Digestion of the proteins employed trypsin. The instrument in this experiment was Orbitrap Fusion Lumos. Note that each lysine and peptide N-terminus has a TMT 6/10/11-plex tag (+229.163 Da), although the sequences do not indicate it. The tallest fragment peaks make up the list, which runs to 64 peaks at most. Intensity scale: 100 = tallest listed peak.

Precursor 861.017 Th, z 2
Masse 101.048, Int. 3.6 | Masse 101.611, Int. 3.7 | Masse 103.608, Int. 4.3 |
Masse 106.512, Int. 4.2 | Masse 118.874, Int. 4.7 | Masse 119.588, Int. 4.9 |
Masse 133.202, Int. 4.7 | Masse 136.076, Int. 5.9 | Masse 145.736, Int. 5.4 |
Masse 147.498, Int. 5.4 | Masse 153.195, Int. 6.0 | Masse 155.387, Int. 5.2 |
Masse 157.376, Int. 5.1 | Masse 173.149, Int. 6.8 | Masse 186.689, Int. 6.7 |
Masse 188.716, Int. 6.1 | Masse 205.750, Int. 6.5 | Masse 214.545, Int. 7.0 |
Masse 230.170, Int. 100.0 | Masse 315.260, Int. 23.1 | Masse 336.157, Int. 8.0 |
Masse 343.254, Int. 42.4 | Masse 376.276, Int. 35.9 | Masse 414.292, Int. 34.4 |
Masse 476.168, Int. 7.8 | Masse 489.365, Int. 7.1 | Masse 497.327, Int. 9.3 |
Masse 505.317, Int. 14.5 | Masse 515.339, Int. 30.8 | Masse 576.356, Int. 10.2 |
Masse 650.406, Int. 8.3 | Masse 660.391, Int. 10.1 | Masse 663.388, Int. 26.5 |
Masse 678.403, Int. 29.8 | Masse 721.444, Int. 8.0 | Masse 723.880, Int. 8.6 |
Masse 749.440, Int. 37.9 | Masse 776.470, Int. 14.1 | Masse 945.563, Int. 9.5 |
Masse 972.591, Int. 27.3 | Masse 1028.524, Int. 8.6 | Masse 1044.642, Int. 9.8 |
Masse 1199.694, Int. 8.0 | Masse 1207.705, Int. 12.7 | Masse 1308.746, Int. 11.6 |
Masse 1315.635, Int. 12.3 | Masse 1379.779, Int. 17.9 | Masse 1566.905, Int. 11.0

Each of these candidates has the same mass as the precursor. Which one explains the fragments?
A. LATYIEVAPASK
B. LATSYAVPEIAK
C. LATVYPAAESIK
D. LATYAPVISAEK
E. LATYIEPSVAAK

D fits best. Matched ions (b and y): 5 for A, 4 for B, 7 for C, 12 for D and 5 for E.

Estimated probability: 99%
Peaks accounted for: 230.170 = intact tag | 343.254 = b1 | 749.440 = b5 | 376.276 = y1 | 414.292 = b2 | 515.339 = b3 | 678.403 = b4 | 972.591 = y7 | 663.388 = y4 | 315.260 = a1 | 505.317 = y2 | 776.470 = y5 | 576.356 = y3 | 660.391 = b4-H2O | 945.563 = b7 | 497.327 = b3-H2O | 650.406 = a4 | 721.444 = a5 | 336.157 = internal ATY | 136.076 = Imm-Y